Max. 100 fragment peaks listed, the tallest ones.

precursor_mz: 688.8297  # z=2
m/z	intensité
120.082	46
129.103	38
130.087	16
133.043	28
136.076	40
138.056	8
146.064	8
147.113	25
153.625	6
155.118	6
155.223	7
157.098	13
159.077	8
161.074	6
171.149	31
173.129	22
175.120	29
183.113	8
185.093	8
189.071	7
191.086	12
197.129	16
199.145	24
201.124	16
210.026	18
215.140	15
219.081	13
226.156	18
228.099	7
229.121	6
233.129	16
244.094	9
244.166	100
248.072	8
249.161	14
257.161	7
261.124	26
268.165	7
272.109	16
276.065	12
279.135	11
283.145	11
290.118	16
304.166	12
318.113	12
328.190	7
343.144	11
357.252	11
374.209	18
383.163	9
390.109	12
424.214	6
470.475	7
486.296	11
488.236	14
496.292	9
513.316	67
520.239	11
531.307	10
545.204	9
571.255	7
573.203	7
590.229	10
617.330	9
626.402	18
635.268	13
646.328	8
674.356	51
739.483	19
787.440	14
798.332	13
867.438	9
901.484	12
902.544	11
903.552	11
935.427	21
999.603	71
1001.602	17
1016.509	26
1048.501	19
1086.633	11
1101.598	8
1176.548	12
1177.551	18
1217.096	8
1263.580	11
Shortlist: {"ISC(cam)DNLGMELPK": "99%"}
Calculated monoisotopic mass: 1375.6476 Da; Share of listed intensity explained: 34%; Measured neutral mass: 1375.645 Da; Residues the ladder does not order: none
Labelled peaks: 244.166 is y2, 674.356 is y6, 129.103 is y1-H2O, 133.043 is Imm-C(cam), 1016.509 is y9, 147.113 is y1, 173.129 is a2, 226.156 is y2-H2O, 201.124 is b2, 130.087 is y1-NH3, 787.440 is y7, 1176.548 is y10, 318.113 is int(GME), 390.109 is int(C(cam)DN), 901.484 is y8, 357.252 is y3, 1263.580 is y11, 486.296 is y4, 343.144 is b3-H2O, 590.229 is b5, 617.330 is y5, 183.113 is b2-H2O, 573.203 is b5-NH3

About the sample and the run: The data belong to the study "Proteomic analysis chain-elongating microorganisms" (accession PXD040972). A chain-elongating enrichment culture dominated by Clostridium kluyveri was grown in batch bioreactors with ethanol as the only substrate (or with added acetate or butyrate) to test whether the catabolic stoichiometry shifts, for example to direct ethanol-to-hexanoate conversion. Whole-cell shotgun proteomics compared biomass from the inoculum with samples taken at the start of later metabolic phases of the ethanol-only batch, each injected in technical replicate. Recorded for this sample: organism: Clostridium kluyveri-dominated enrichment culture; material: cell pellet; medium: mineral medium. Digestion of the proteins employed trypsin. Mass spectrometer: Q Exactive. Fragmentation method: HCD.